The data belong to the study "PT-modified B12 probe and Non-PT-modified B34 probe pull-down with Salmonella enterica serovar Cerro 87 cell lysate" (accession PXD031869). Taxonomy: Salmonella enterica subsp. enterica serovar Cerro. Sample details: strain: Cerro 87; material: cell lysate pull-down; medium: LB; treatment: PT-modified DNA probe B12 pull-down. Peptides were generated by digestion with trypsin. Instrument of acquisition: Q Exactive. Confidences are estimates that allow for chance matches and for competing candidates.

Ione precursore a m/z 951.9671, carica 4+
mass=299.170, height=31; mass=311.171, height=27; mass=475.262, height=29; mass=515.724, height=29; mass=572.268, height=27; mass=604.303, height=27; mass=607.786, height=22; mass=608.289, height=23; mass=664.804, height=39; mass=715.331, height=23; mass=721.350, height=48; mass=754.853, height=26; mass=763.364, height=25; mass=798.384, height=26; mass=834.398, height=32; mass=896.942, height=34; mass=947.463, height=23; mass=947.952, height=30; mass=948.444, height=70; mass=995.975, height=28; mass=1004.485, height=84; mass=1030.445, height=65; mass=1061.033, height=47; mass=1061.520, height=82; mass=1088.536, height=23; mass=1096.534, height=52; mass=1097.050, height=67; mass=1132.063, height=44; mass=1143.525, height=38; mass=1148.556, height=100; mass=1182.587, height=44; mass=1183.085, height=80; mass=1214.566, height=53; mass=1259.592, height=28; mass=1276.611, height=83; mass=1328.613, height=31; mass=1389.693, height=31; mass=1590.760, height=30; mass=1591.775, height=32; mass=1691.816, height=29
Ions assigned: 475.262 is y4 | 604.303 is y5 +E | 834.398 is y7 +TE | 948.444 is y8 +N | 1061.520 is y9 +L | 1148.556 is y10 +S | 1276.611 is y11 +Q | 1389.693 is y12 +I | 1590.760 is y14 +SN | 1691.816 is y15 +T | 896.942 is y16++ +T | 947.463 is y17++ +T | 1004.485 is y18++ +N | 1061.033 is y19++ +I | 1096.534 is y20++ +A | 1132.063 is y21++ +A | 1182.587 is y22++ +T | 1030.445 is b9 | 515.724 is b9++ | 1143.525 is b10 +L | 572.268 is b10++ | 1214.566 is b11 +A | 607.786 is b11++ | 1328.613 is b12 +N | 664.804 is b12++ | 721.350 is b13++ +L | 715.331 is y6-H2O | 1259.592 is y11-NH3 | 995.975 is y18-NH3++ | 763.364 is b14-NH3++ | 798.384 is b15-H2O++ | 947.952 is b18-NH3++ | 299.170 is int LAN | 608.289 is b11++ M+1 | 1183.085 is y22++ M+1 | 1591.775 is y14 M+1
Candidates, best first:
* VEM[+15.9949]FNHQGALANLTAAINTTTSNIQSLNTEEKDGR - 0.99
Modified residues: oxidation on M3
Molecular formula: C158H258N48O59S
Share of listed intensity explained: 91%
Bonds covered: 21 of 34
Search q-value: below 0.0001